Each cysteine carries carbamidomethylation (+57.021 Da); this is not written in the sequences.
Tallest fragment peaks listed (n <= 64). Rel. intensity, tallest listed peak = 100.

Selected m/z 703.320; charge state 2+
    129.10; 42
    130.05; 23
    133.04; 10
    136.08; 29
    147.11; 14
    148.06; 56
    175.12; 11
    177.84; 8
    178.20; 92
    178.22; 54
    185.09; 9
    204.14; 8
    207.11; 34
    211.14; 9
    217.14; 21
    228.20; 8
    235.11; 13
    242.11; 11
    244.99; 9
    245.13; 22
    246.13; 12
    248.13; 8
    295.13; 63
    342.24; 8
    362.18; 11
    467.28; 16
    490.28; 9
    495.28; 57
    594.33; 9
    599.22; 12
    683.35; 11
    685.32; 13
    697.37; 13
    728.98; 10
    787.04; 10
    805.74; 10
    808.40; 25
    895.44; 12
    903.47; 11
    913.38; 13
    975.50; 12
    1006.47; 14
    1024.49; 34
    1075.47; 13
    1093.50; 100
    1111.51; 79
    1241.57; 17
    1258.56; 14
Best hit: MLIHPTDSESFE
Certainty: 0.99
Modified residues: none
Molecular formula: C61H92N14O22S
Share of listed intensity explained: 52%
Cleavages seen: 7 of 11
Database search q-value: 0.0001
Taxon: Macaca mulatta
Neutral mass: 1404.625 Da
Fragment annotation:
148.06  y1
295.13  y2
245.13  b2
495.28  b4
808.40  b7
895.44  b8
1024.49  b9
1111.51  b10
130.05  y1-H2O
1006.47  b9-H2O
1093.50  b10-H2O
217.14  a2
467.28  a4
207.11  internal-SF-CO
235.11  internal-SF

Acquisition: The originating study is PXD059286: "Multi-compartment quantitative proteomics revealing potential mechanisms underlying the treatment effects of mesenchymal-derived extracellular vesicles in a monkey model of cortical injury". Biological source: Macaca mulatta. Sample details: material: depleted plasma; health: cortical injury of primary motor cortex; time: 14 days after injury (before second infusion). Enzyme: trypsin. Fragmentation by HCD; spectra measured on Orbitrap Fusion Lumos.